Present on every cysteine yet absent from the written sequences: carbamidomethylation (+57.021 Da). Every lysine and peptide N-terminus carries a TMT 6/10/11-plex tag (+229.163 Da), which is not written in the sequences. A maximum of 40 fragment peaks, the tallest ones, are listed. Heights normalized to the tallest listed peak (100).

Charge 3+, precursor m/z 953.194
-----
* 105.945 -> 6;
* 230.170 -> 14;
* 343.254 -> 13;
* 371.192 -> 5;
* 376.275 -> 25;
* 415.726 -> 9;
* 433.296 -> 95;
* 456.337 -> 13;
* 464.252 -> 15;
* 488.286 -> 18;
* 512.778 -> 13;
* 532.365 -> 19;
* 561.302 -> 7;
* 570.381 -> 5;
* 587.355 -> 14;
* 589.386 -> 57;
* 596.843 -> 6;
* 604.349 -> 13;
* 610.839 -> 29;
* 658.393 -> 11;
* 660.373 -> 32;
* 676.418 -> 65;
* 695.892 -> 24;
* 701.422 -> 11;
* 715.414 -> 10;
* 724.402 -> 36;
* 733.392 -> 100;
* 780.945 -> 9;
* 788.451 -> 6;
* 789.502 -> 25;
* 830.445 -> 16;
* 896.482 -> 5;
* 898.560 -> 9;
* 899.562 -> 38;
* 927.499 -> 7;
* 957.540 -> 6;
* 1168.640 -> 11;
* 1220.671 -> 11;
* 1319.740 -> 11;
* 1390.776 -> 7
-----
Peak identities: y1 at 376.275, y2 at 433.296, y3 at 532.365, y4 at 589.386, y5 at 676.418, y6 at 789.502, y9 at 1168.640, b4 at 604.349, b5 at 733.392, b6 at 830.445, b7 at 927.499, b10 at 1220.671, b11 at 1319.740, b12 at 1390.776, int(AGLE) at 371.192, int(PPPPV) at 488.286, int(PPPPVV) at 587.355, whole tag at 230.170
Proposed peptides:
#1 SSTVEPPPPVVAGLESEYISGVGK (prob. 99%)
Modified residues: only the fixed ones
Theoretical neutral mass: 2856.5526 Da
Backbone bonds with an ion: 14 of 23
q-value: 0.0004
Protein: Chemotaxis protein CheW (DQK91_06720, A0A6P1ZIQ1)
Protein positions: 110-133
Residues whose order the peaks leave open: S1-V4, P8-V10, G13-E15, S16-Y18

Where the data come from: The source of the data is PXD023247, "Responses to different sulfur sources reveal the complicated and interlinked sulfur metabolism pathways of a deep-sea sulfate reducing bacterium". Sample source (organism): Oceanidesulfovibrio marinus. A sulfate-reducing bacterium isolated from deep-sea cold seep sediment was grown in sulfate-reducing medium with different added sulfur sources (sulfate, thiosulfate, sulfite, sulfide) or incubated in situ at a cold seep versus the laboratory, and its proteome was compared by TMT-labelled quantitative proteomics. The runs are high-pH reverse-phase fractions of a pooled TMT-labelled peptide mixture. Experimental condition: run type: fraction series; strain: CS1; material: cells. The protease here was trypsin. The instrument in this experiment was Q Exactive Plus; ions were fragmented by HCD.